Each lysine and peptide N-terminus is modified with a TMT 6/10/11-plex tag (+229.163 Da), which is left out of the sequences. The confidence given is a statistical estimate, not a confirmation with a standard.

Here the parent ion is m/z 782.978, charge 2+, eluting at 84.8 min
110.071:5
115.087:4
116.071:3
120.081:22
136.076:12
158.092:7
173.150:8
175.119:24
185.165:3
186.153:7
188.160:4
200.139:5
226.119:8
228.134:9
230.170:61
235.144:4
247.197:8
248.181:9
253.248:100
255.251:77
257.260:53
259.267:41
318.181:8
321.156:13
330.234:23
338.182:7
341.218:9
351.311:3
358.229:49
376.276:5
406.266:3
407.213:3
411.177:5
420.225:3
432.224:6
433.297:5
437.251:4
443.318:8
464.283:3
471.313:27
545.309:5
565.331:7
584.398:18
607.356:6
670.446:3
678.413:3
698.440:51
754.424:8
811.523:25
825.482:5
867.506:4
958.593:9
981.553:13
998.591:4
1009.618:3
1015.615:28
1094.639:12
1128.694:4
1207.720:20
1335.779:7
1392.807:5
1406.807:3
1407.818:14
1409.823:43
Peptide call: QLLNIFGIVYR
ID confidence: near certain
Modifications: only the fixed ones
Calculated monoisotopic mass: 1563.9340 Da
Explained intensity: 52%
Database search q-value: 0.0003
Order taken from the database: none
Annotated peaks: 175.119 [y1], 338.182 [y2], 437.251 [y3], 607.356 [y5], 754.424 [y6], 867.506 [y7], 981.553 [y8], 1094.639 [y9], 1207.720 [y10], 358.229 [b1], 471.313 [b2], 584.398 [b3], 698.440 [b4], 811.523 [b5], 958.593 [b6], 1015.615 [b7], 1128.694 [b8], 158.092 [y1-NH3], 321.156 [y2-NH3], 420.225 [y3-NH3], 998.591 [b7-NH3], 330.234 [a1], 443.318 [a2], 670.446 [a4], 200.139 [int. LN-CO], 228.134 [int. LN], 318.181 [int. IFG], 341.218 [int. LLN], 432.224 [int. NIFG], 120.081 [immonium F], 136.076 [immonium Y], 230.170 [intact tag]

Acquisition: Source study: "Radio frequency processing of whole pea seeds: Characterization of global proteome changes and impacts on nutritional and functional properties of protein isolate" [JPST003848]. Organism of origin: Lathyrus oleraceus subsp. oleraceus. Recorded for this sample: material: seed protein isolate. enzyme=trypsin. Instrument = Q Exactive.